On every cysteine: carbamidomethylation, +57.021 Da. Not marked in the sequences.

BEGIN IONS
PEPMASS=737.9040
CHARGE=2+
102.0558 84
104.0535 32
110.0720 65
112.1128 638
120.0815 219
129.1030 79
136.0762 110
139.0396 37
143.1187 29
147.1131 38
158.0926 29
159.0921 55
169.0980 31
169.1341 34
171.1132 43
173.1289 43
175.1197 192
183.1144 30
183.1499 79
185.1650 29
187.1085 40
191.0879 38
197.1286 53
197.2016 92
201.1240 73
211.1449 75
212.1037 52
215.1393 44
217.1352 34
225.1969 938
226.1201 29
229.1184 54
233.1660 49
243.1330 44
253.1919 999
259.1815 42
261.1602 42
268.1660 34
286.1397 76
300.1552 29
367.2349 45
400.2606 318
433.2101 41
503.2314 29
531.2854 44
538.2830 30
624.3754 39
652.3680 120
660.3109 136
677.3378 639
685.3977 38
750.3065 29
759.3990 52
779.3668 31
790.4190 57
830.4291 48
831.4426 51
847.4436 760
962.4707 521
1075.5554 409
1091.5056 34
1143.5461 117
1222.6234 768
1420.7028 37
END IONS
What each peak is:
- a1, 112.1128
- Imm-F, 120.0815
- Imm-Y, 136.0762
- GL-CO internal, 143.1187
- y1-NH3, 158.0926
- GL internal, 171.1132
- y1, 175.1197
- LP-CO internal, 183.1499
- LD-CO internal, 201.1240
- LP internal, 211.1449
- PN internal, 212.1037
- a2, 225.1969
- LD internal, 229.1184
- LF-CO internal, 233.1660
- b2, 253.1919
- LF internal, 261.1602
- GLP internal, 268.1660
- LDG internal, 286.1397
- b3, 400.2606
- FLDG internal, 433.2101
- y9 2+, 538.2830
- y5-NH3, 660.3109
- y5, 677.3378
- b6, 685.3977
- y6, 790.4190
- y7, 847.4436
- y8, 962.4707
- y9, 1075.5554
- y10, 1222.6234
Peptide call: [Delta:H(2)C(2)]-ILFLDGLPNYQR 0.80
Neutral mass: 1473.793 Da

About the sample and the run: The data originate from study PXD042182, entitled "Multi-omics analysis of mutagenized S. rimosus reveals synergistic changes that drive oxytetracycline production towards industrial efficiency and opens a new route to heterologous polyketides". Material from Streptomyces rimosus subsp. rimosus was analysed. Experimental condition: material: cells. Protease: trypsin. Acquisition instrument: Q Exactive HF. The peak lists were processed by MaxQuant, which moves fragments of known charge to their 1+ m/z.